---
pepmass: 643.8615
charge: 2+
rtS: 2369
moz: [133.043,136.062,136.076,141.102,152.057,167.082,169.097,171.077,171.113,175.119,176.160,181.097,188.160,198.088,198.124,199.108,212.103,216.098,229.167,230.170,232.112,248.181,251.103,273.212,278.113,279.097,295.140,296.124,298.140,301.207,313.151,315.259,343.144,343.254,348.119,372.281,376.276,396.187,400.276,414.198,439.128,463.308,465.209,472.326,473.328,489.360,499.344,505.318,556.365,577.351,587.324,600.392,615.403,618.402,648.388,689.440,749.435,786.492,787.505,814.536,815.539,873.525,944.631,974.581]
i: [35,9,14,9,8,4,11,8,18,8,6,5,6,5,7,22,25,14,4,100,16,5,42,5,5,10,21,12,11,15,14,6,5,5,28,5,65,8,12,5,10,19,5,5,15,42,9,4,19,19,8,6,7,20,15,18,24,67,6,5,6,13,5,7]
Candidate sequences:
  TPNTSPAELK[TMT6plex] | 99%
Modifications: a TMT 6/10/11-plex tag on K10; Precursor mass error: +0.3 ppm; Explained intensity: 47%; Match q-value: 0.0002; Source protein: Vitamin D-binding protein (Gc, P21614); Protein positions: 430-439; Protein's organism: Mus musculus; Precursor neutral mass: 1285.708 Da
Ions assigned: 171.11 [a2], 181.10 [b2-H2O], 199.11 [b2], 230.17 [tag ion], 295.14 [b3-H2O], 296.12 [b3-NH3], 298.14 [internal-PAE], 313.15 [b3], 376.28 [y1], 396.19 [b4-H2O], 414.20 [b4], 489.36 [y2], 600.39 [y3-H2O], 618.40 [y3], 689.44 [y4], 786.49 [y5], 873.53 [y6], 974.58 [y7]

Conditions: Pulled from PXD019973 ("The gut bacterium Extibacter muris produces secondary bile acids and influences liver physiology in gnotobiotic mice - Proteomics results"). The sample comes from Mus musculus. Sample details: material: liver. For digestion, trypsin was used. Mass spectrometer: Q Exactive HF.